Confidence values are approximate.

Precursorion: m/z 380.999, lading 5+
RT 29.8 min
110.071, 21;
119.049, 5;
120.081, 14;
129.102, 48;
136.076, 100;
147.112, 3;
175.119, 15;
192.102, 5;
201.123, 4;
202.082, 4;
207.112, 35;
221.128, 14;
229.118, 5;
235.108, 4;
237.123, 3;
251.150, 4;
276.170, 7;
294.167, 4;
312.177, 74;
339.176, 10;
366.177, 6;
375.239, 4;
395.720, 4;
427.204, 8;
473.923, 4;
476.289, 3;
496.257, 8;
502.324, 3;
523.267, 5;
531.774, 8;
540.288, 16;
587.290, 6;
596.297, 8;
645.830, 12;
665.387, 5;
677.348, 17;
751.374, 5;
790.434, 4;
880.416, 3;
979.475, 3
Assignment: AYTFKVEASNLHLDHR
Probability correct: 99%
Chemical formula: C85H129N25O25
Matched intensity: 79%
Backbone bonds with an ion: 11 of 15
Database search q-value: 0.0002
Peaks accounted for: [(175.119, "y1"), (312.177, "y2"), (427.204, "y3"), (540.288, "y4"), (677.348, "y5"), (339.176, "y5++"), (790.434, "y6"), (395.720, "y6++"), (496.257, "y8++"), (531.774, "y9++"), (596.297, "y10++"), (645.830, "y11++"), (235.108, "b2"), (294.167, "y2-H2O"), (587.290, "y10-H2O++"), (207.112, "a2"), (201.123, "VE-CO internal"), (202.082, "SN internal"), (229.118, "VE internal"), (251.150, "LH internal"), (276.170, "FK internal"), (366.177, "HLD internal"), (375.239, "FKV internal"), (476.289, "TFKV internal"), (110.071, "imm(H)"), (120.081, "imm(F)"), (136.076, "imm(Y)")]

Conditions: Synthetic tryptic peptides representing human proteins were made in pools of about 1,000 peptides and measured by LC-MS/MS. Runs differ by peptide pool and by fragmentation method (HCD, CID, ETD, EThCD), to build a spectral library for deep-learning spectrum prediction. Sample conditions: run type: standard; material: synthetic tryptic peptide pool. Mass spectrometer: Orbitrap Fusion ETD. Fragmentation method: HCD. Sample: chemically synthesised peptides.